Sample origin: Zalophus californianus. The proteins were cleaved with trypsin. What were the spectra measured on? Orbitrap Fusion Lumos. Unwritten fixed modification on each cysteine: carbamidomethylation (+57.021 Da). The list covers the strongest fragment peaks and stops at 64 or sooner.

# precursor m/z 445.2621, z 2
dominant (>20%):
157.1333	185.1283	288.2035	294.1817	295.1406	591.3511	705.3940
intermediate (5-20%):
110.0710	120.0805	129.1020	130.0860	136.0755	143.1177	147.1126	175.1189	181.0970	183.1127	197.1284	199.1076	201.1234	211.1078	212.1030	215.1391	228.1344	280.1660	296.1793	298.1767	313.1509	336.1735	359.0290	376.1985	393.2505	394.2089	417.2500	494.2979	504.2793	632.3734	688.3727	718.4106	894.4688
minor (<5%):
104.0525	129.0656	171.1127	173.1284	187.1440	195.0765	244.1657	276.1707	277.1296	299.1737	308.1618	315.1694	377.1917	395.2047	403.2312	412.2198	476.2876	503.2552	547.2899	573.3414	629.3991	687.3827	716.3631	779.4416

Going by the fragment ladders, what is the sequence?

Taking the precursor at m/z 445.2621 with its charge of 2+, we get a neutral mass of 888.510 Da.

y series from the C-terminal end, starting value H2O + H+ (19.018):
y1 147.1126: +128.0948 = K
y2 294.1817: +147.0691 = F
y3 393.2505: +99.0688 = V
y4 494.2979: +101.0474 = T
y5 591.3511: +97.0532 = P
y6 705.3940: +114.0429 = N
MH+ exceeds the last y ion by 184.12, corresponding to a gap that may be A + L/I (this step gives no order)

b series | from N-terminus | start H+ (1.007):
b2 185.1283: +184.1210 = a gap that may be A + L/I (this step gives no order)
b3 299.1737: +114.0454 = N

Reading, N- to C-terminus: [184.1210 Da]NPTVFK (unresolved stretches are given as masses).

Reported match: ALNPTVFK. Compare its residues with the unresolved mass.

184.1210: AL, 184.121 by calculation
The peptide's calculated mass is 888.507 Da.

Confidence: 0.99
Peak labels: a2 at 157.1333 | y5 at 591.3511 | y6 at 705.3940 | b2 at 185.1283 | y2 at 294.1817 | int. NPT-H2O at 295.1406 | y1-H2O at 129.1020 | y1 at 147.1126 | y3 at 393.2505 | int. PTV-H2O at 280.1660 | immonium F at 120.0805 | int. PTV at 298.1767 | int. PT-H2O at 181.0970 | int. NP at 212.1030 | y4 at 494.2979 | int. LN at 228.1344 | int. PT at 199.1076 | int. TV-H2O at 183.1127 | y5(2+) at 296.1793 | y1-NH3 at 130.0860 | int. TV at 201.1234 | y6-NH3 at 688.3727 | int. NPT at 313.1509 | int. PT-CO at 171.1127 | b3 at 299.1737 | y5-H2O at 573.3414 | y2-H2O at 276.1707 | int. NPTV at 412.2198 | y4-H2O at 476.2876 | y6-H2O at 687.3827 | int. TV-CO at 173.1284